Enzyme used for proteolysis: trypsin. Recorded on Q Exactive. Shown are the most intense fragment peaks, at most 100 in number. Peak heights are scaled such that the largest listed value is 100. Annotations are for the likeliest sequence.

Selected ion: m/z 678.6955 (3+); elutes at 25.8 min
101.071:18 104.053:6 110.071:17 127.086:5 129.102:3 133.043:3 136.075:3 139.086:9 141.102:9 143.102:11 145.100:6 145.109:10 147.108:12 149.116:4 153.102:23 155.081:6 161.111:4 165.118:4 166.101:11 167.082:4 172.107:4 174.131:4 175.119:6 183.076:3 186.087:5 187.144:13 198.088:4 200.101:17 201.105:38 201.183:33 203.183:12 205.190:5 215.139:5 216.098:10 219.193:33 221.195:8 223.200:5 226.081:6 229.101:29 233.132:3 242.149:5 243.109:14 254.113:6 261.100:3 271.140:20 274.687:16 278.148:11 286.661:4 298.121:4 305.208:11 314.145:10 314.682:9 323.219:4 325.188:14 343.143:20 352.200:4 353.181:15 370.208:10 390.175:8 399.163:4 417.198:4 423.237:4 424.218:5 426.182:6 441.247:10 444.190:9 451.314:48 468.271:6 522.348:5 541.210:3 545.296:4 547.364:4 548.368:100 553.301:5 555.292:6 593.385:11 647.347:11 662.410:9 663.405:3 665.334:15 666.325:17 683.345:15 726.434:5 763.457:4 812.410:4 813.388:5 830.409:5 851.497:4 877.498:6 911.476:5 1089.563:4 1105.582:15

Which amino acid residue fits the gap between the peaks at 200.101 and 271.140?
The two peaks differ by 71.039; this matches alanine (A), residue mass 71.037.

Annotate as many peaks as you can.
a1 101.071, imm M 104.053, a2 172.107, b2-NH3 183.076, internal-AN 186.087, internal-NT-H2O 198.088, b2 200.101, internal-PM-CO 201.105, internal-NT 216.098, internal-PM 229.101, internal-AAV 242.149, internal-NQ 243.109, b3-NH3 254.113, b3 271.140, y2++ 274.687, cleaved tag 305.208, internal-ANQ 314.145, internal-PMN 343.143, b4-H2O 352.200, b4-NH3 353.181, b4 370.208, internal-NQF 390.175, b5-H2O 423.237, b5-NH3 424.218, b5 441.247, internal-PMNT 444.190, y1 451.314, y2 548.368, y7++ 553.301, b6 555.292, y3 662.410, b7-H2O 665.334, b7-NH3 666.325, b7 683.345, y4 763.457, b8-H2O 812.410, b8-NH3 813.388, b8 830.409, y5 877.498, b9-H2O 911.476, y7 1105.582

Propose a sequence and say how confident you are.
QAAVANQFVPMNTNPK[+304.2054], 99%

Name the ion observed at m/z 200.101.
The signal at m/z 200.101 corresponds to b2, namely the first 2 residues (QA), charge 1+.

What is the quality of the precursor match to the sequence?
A theoretical m/z of 678.6963 puts the error at -1.2 ppm.

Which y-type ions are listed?
y1, y2, y3, y4, y5 and y7.